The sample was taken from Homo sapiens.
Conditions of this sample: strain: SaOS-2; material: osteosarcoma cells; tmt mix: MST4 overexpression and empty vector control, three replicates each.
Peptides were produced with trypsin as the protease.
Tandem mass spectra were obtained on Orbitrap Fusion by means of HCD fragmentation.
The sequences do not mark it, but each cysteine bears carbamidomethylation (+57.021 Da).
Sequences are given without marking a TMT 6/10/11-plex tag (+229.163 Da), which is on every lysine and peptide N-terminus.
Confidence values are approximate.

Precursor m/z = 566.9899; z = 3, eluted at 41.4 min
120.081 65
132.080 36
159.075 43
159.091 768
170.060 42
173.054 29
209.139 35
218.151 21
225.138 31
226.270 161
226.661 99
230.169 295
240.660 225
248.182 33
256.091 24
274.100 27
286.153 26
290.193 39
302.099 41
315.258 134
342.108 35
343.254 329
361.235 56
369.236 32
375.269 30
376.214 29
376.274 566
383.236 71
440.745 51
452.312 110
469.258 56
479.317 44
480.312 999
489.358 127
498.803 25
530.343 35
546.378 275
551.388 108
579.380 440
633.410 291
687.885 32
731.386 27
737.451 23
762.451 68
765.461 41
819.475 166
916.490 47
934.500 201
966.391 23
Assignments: 376.274 y1 +K, 489.358 y2 +I, 546.378 y3 +G, 633.410 y4 +S, 762.451 y5 +E, 819.475 y6 +G, 934.500 y7 +N[Deamidated], 343.254 b1 +I, 480.312 b2 +H, 240.660 b2^2, 579.380 b3 +V, 290.193 b3^2, 765.461 b4 +W, 383.236 b4^2, 440.745 b5^2 +N[Deamidated], 469.258 b6^2 +G, 916.490 y7-H2O, 315.258 a1, 452.312 a2, 551.388 a3, 173.054 internal N[Deamidated]G, 256.091 internal GES-H2O, 274.100 internal GES, 286.153 internal VW, 302.099 internal N[Deamidated]GE, 159.091 imm(W), 230.169 cleaved tag
Top hit: IHVWN[Deamidated]GESGIK
Chance of being right: 0.99
Not ruled out: none close
Molecular formula: C72[13C]8H125N17[15N]2O21; Explained intensity: 85%; Bond coverage: 10 of 10; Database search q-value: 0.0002; Protein match: WD repeat-containing protein 82 (WDR82, Q6UXN9); Location: 263-273; Taxon: Homo sapiens; Residues whose order the peaks leave open: none